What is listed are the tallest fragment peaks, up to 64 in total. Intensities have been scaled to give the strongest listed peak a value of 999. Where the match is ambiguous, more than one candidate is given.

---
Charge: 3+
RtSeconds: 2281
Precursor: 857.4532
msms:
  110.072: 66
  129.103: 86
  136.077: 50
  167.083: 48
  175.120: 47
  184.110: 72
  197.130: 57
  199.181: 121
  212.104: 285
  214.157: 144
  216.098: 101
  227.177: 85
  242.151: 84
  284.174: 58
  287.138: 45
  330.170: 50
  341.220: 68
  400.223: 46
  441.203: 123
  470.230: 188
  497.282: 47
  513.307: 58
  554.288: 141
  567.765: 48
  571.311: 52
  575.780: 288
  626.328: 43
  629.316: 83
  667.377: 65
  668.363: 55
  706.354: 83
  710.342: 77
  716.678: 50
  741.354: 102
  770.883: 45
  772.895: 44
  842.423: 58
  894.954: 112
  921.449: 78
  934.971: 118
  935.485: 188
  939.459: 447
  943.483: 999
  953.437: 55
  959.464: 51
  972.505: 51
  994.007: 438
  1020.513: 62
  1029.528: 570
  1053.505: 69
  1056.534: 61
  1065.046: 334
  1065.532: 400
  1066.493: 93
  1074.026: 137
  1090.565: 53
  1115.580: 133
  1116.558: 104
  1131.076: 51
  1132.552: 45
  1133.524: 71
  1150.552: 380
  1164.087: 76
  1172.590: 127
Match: LLNTAATPPFPIEDRIDASEMLR
Certainty: confident
Other possibilities: none
Formula: C113H184N30O36S | Calculated mass: 2569.3210 Da | Intensity explained: 44% | Cleavages seen: 11 of 22 | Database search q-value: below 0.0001 | Observed mass: 2569.338 Da | Residues whose order the peaks leave open: P9-F10, P11-D14, R15-D17, A18-L22
Explained peaks: 175.120: y1; 199.181: a2; 216.098: NT internal; 227.177: b2; 287.138: NTA internal; 341.220: b3; 400.223: LNTA internal; 513.307: b5; 667.377: b7-18; 668.363: b7-17; 706.354: y6; 772.895: y13^2; 894.954: y15^2; 934.971: y16-17^2; 943.483: y16^2; 994.007: y17^2; 1020.513: y18-18^2; 1029.528: y18^2; 1056.534: y19-17^2; 1065.046: y19^2; 1090.565: y9; 1164.087: y21-17^2; 1172.590: y21^2
Likely co-fragmented peptide: QITDLLDAAGMKYHVYDETIPNPTDENVHK, charge 4, m/z 857.67; its peaks: 242.151: b2; 284.174: y2; 571.311: b5; 626.328: y5; 741.354: y6; 939.459: y8; 1053.505: y9; 1150.552: y10

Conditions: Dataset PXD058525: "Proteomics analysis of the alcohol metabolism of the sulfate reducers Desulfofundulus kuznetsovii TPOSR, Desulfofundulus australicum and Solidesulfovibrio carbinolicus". Sample details: material: cells; genotype: wild type; treatment: electron donor: methanol; dose: 20 mM; medium: sulfate basal medium with cobalt and vitamin B12; time: mid-exponential phase. Cleaved with trypsin. Fragmentation: HCD; instrument: Orbitrap Exploris 480.